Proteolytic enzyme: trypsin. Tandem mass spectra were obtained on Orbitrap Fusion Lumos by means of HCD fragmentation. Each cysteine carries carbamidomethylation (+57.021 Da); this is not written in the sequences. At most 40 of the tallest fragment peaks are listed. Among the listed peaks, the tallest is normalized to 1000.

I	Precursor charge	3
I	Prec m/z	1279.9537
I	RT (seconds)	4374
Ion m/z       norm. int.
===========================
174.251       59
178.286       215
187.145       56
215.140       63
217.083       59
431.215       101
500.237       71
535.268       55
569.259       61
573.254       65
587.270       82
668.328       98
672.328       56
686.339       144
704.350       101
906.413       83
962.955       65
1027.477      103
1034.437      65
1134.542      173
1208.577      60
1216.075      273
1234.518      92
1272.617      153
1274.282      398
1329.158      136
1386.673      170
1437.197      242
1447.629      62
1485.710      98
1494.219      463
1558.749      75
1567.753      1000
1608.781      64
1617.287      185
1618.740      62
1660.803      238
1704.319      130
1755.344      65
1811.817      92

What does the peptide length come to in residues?
35 residues in total.

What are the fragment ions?
535.27,y5
672.33,y6 +H
1034.44,y9 +CMA
1234.52,y11 +AE
1447.63,y13 +NV
1811.82,y17
906.41,y17^2
962.96,y18^2 +L
1027.48,y19^2 +E
1134.54,y21^2 +TI
1216.08,y22^2 +Y
1272.62,y23^2 +L
1329.16,y24^2 +L
1386.67,y25^2 +D
1437.20,y26^2 +T
1494.22,y27^2 +N
1567.75,y28^2 +F
1617.29,y29^2 +V
1660.80,y30^2 +S
1704.32,y31^2 +S
1208.58,y33^3 +DT
215.14,b2 +IT
431.22,b4 +DT
704.35,b7 +SSV
1485.71,y27-17^2
1558.75,y28-18^2
1608.78,y29-17^2
500.24,b5-18
587.27,b6-18
686.34,b7-18
187.15,a2
1274.28,precursor-17^3
217.08,internal-TD

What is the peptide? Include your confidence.
1. ITDTSSVFNTDLLYTIELGHGLNVAECMAHSAMAR | 0.99